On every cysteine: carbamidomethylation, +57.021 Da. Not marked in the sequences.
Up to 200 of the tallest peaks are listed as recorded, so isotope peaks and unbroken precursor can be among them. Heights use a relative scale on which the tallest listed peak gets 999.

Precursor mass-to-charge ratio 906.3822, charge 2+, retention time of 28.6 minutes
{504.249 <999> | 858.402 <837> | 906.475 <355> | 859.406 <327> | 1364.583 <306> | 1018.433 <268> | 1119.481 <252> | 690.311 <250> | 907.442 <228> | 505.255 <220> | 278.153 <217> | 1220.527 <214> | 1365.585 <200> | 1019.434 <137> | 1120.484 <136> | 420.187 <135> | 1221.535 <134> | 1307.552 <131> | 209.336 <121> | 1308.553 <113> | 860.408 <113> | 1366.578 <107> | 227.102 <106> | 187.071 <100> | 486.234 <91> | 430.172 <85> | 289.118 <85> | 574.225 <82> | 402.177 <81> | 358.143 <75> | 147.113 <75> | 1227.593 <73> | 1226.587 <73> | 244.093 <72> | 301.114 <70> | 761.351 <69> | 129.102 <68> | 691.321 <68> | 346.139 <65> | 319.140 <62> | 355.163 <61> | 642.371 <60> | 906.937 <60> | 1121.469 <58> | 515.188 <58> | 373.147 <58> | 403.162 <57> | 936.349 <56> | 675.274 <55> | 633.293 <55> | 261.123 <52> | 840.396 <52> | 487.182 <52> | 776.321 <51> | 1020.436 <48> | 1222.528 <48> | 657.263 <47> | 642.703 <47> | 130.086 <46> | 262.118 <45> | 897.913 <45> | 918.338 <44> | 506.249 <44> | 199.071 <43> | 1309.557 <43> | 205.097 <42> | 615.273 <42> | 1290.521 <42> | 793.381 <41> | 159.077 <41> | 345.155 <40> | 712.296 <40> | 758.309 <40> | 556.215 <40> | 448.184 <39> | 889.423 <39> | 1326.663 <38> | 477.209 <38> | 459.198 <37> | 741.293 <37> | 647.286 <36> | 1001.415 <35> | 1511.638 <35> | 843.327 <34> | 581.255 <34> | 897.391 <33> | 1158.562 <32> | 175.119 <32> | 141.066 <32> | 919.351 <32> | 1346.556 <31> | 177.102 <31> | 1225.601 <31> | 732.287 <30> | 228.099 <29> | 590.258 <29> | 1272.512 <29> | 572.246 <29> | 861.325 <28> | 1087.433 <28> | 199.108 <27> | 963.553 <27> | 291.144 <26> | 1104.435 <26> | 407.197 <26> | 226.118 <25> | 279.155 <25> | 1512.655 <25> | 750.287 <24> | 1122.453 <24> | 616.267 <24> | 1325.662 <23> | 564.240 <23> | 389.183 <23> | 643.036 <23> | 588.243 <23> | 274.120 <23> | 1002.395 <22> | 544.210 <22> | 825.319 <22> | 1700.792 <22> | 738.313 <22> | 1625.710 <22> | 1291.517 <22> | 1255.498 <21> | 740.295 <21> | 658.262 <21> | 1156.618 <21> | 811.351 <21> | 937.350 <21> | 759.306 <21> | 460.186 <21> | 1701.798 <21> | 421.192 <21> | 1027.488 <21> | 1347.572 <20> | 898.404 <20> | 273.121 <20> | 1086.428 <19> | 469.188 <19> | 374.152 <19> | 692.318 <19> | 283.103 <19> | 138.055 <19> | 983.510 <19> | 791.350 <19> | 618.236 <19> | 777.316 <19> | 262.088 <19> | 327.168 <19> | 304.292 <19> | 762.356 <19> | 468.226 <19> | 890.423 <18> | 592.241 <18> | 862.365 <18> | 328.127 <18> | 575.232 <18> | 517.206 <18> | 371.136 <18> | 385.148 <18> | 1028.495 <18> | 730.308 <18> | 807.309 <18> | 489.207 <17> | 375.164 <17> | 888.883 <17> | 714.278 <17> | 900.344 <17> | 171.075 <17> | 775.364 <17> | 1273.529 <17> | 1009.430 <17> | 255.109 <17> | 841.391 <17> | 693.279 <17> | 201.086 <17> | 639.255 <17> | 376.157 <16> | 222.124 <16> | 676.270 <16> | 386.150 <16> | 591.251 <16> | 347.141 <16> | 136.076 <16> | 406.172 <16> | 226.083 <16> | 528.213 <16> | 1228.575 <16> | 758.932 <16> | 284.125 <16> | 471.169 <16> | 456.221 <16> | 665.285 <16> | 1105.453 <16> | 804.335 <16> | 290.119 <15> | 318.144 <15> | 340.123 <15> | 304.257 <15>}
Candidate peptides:
1. GEGGFGSTTCPAGEPEMK: 99%
Elemental formula: C74H114N20O29S2 | From protein: Deoxyuridine 5'-triphosphate nucleotidohydrolase (TGGT1_233140, S7WJC8) | Neutral mass: 1810.750 Da | Order not fixed by the main ion series: G1-E2
Explained peaks: y4 = 504.25; y8 = 858.40; y8 isotope = 859.41; y13 = 1364.58; y9 = 1018.43; y10 = 1119.48; y6 = 690.31; y4 isotope = 505.26; y2 = 278.15; y11 = 1220.53; y13 isotope = 1365.59; y9 isotope = 1019.43; y10 isotope = 1120.48; a5 = 420.19; y11 isotope = 1221.54; y12 = 1307.55; y12 isotope = 1308.55; y8 2nd isotope = 860.41; y13 2nd isotope = 1366.58; int EP = 227.10; b2 = 187.07; y4-H2O = 486.23; b5-H2O = 430.17; b7-H2O = 574.23; int PEM = 358.14; y1 = 147.11; b3 = 244.09; b4 = 301.11; y7 = 761.35; y1-H2O = 129.10; int GGFG = 319.14; int PAGE = 355.16; b10-H2O = 936.35; b8-H2O = 675.27; y5 = 633.29; y8-H2O = 840.40; int EPEM = 487.18; b9-H2O = 776.32; y9 2nd isotope = 1020.44; y11 2nd isotope = 1222.53; y1-NH3 = 130.09; int GGF = 262.12; y12 2nd isotope = 1309.56; int GF = 205.10; a2 = 159.08; b5 = 448.18; y9-NH3 = 1001.42; y14 = 1511.64; int PAGEPE = 581.26; int GF-CO = 177.10; int EP-CO = 199.11; b12-H2O = 1104.44; y3 = 407.20; int PAG = 226.12; y2 isotope = 279.16; b12 = 1122.45; y5-NH3 = 616.27; a7 = 564.24; y3-H2O = 389.18; b10-H2O isotope = 937.35; int TTCP = 460.19; a5 isotope = 421.19; a4 = 273.12; b4-H2O = 283.10; int TC = 262.09; y7 isotope = 762.36; b7 = 592.24; b7-H2O isotope = 575.23; b8 = 693.28; int CPAG = 386.15; b3-H2O = 226.08; int GEP = 284.13; a8 = 665.29

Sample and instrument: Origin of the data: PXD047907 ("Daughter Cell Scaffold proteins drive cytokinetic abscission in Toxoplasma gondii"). The origin of the sample is Toxoplasma gondii GT1. Conditions of this sample: material: tachyzoites. Protease: trypsin. The data come from Q Exactive.